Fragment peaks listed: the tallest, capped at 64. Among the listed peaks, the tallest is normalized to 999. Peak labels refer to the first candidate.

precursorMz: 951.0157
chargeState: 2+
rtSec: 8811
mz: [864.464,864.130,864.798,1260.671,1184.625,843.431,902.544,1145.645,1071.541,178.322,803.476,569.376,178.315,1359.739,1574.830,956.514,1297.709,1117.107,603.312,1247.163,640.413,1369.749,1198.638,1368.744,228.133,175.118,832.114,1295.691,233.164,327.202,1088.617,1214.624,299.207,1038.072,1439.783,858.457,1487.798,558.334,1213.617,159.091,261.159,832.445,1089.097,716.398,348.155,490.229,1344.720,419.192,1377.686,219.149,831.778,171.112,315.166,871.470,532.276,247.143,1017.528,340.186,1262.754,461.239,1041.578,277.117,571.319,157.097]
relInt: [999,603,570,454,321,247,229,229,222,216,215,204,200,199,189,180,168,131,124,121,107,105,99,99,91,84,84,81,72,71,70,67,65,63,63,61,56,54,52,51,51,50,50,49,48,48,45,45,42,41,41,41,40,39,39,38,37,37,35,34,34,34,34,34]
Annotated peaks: y1 at 175.118, y5 at 569.376, y6 at 640.413, y7 at 803.476, y8 at 902.544, y9 at 1088.617, y10 at 1145.645, y11 at 1260.671, y12 at 1359.739, y13 at 1487.798, y14 at 1574.830, b2 at 171.112, b3 at 228.133, b4 at 327.202, a4 at 299.207, internal-VSQ at 315.166, immonium W at 159.091
Rank 1: GIGVSQVDGWVYAPLALR (firm)
Formula: C88H137N23O24
Error: -2.0 ppm
Explained intensity: 29%
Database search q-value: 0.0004
Precursor neutral mass: 1900.017 Da
Stretches of unproven order: G1-I2, P14-L17

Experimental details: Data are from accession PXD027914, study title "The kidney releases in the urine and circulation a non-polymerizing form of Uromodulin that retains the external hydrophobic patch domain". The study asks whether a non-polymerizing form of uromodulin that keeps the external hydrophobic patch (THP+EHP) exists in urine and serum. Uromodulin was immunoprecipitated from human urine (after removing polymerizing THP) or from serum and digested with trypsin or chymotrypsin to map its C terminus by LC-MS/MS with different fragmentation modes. The digest was prepared with trypsin. Fragment ions were generated by HCD.